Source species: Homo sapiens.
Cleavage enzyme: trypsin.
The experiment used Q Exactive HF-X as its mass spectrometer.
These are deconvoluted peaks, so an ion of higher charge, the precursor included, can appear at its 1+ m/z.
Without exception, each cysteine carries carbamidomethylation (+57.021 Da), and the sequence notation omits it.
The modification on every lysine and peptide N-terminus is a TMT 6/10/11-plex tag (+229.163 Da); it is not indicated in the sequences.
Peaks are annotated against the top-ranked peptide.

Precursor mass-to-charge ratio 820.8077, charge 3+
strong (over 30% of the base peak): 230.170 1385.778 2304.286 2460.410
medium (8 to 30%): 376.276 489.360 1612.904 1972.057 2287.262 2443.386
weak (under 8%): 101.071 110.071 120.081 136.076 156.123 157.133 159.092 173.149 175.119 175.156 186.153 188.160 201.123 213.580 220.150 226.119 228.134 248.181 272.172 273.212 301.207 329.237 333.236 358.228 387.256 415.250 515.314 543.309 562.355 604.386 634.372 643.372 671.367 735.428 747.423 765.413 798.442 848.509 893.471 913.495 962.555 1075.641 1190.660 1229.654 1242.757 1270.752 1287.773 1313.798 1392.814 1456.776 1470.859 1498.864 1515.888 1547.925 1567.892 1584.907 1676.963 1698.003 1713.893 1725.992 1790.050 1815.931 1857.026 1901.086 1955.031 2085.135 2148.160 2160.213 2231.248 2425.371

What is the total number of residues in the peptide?
The peptide is 15 residues long.

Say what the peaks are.
ion	m/z
y1	376.276
y2	489.360
y3	604.386
y4	735.428
y5	848.509
y6	962.555
y7	1075.641
y8	1190.660
y9	1547.925
y10	1676.963
y11	1790.050
y14	2160.213
b1	301.207
b2	415.250
b3	543.309
b4	671.367
b6	913.495
b7	1270.752
b8	1385.778
b9	1498.864
b10	1612.904
b11	1725.992
b12	1857.026
b13	1972.057
b14	2085.135
y12-NH3	1901.086
b10-NH3++	798.442
b13-NH3	1955.031
a1	273.212
a2	387.256
a3	515.314
a4	643.372
a7	1242.757
a9	1470.859
a10	1584.907
a11	1698.003
precursor	2460.410
Q immonium	101.071
tag ion	230.170

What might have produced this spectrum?
ANQQLEKDLNLMDIK - firm, 99%

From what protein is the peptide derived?
Ras GTPase-activating-like protein IQGAP2 (IQGAP2, Q13576), residues 817 to 831.

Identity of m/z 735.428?
What appears at m/z 735.428 is y4, namely the last 4 residues (MDIK), charge 1+.